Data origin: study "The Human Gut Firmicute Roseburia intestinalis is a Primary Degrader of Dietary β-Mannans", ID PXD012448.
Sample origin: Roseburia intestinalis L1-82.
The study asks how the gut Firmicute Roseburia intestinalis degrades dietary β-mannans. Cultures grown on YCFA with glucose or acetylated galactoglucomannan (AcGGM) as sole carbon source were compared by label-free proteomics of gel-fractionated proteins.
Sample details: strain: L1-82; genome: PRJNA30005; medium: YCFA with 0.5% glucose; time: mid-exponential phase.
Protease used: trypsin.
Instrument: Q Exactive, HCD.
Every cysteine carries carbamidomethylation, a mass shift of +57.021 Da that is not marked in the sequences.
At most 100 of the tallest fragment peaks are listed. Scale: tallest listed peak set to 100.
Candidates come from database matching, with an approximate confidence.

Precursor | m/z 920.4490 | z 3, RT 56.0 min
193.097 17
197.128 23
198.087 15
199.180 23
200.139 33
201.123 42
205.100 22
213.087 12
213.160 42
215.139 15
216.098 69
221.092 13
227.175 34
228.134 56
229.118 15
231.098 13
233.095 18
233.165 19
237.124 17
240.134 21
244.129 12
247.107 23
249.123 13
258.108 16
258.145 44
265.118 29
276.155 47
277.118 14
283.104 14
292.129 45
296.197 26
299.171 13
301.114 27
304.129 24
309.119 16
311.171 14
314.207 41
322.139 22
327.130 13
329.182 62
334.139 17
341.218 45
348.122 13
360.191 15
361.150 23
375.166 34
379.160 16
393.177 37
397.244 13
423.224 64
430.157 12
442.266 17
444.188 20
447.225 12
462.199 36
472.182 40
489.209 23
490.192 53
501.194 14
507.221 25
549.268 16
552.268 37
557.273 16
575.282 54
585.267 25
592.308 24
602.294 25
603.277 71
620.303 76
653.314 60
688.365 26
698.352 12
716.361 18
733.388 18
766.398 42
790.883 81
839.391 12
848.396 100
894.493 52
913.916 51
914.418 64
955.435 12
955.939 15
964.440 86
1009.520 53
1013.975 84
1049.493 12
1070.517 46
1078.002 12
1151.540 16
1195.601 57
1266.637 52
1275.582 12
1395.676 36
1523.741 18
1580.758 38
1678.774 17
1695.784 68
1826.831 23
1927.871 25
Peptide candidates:
1. AGYTNLIVTMN[Deamidated]GQEAWDKLTEFEK, probability 99%
Modified residues: deamidation on N11
Calculated monoisotopic mass: 2758.3160 Da
Protein's organism: Roseburia intestinalis
Observed mass: 2758.325 Da
Peaks accounted for:
mz,ion
276.155,y2
423.224,y3
552.268,y4
653.314,y5
766.398,y6
894.493,y7
1009.520,y8
1195.601,y9
1266.637,y10
1395.676,y11
1523.741,y12
1580.758,y13
790.883,y13(2+)
1695.784,y14
848.396,y14(2+)
1826.831,y15
913.916,y15(2+)
1927.871,y16
964.440,y16(2+)
1013.975,y17(2+)
1070.517,y18(2+)
292.129,b3
393.177,b4
507.221,b5
620.303,b6
733.388,b7
258.145,y2-H2O
839.391,y14-H2O(2+)
955.435,y16-H2O(2+)
375.166,b4-H2O
489.209,b5-H2O
490.192,b5-NH3
602.294,b6-H2O
603.277,b6-NH3
716.361,b7-NH3
592.308,a6
193.097,internal GY-CO
197.128,internal LT-H2O
198.087,internal TN-H2O
199.180,internal LI-CO
200.139,internal NL-CO
201.123,internal VT
205.100,internal TM-CO
213.087,internal TE-H2O
213.160,internal IV
215.139,internal LT
216.098,internal TN
221.092,internal GY
227.175,internal LI
228.134,internal NL
231.098,internal TE
233.095,internal TM
237.124,internal YT-CO
244.129,internal DK
247.107,internal YT-H2O
249.123,internal EF-CO
258.108,internal QE
265.118,internal YT
277.118,internal EF
296.197,internal IVT-H2O
301.114,internal N[Deamidated]GQ
304.129,internal GYT-H2O
311.171,internal TNL-H2O
314.207,internal IVT
322.139,internal GYT
329.182,internal TNL
341.218,internal NLI
348.122,internal TMN[Deamidated]
361.150,internal YTN-H2O
379.160,internal YTN
430.157,internal N[Deamidated]GQE
442.266,internal TNLI
914.418,y15(2+)+i
955.939,y16-H2O(2+)+i